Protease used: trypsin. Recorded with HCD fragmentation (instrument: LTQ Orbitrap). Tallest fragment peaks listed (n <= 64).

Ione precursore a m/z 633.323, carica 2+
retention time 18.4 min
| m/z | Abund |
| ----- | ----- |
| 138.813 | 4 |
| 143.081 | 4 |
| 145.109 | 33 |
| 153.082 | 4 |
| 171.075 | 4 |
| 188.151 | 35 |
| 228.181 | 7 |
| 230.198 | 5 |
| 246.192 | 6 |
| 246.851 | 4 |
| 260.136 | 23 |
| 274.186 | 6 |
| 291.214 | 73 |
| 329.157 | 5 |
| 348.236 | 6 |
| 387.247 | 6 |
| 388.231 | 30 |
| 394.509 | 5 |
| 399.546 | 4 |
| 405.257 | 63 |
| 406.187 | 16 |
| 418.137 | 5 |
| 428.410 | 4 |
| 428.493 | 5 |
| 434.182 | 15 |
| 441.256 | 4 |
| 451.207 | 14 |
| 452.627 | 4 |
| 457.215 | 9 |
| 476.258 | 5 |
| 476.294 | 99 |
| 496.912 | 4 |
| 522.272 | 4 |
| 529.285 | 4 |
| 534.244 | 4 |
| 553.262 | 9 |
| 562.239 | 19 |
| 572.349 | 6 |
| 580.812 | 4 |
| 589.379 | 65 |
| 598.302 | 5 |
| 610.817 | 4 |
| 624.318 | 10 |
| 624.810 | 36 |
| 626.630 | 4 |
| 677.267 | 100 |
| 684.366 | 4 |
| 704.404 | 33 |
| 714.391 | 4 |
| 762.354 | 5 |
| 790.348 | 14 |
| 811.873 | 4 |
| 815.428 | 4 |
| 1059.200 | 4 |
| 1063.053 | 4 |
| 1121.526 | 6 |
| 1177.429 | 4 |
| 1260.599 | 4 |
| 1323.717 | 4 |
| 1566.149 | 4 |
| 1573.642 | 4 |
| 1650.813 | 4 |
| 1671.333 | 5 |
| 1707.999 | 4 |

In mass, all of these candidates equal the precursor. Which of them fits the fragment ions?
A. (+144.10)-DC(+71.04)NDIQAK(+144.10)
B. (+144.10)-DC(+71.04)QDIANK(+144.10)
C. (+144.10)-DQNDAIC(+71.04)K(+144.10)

The answer is B.

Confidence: very likely, 90%
Fragment ions: b4 (677.267) | y3 (476.294) | y1 (291.214) | y4 (589.379) | y2 (405.257) | precursor-NH3 2+ (624.810) | intact tag (145.109) | y5 (704.404) | y2-NH3 (388.231) | b1 (260.136) | b3 (562.239) | a2 (406.187) | b2 (434.182) | b5 (790.348) | precursor-H2O 2+ (624.318) | y4-NH3 (572.349) | y2-H2O (387.247) | y1-NH3 (274.186) | int C(+71.04)QD (418.137) | a5 (762.354) | a3 (534.244)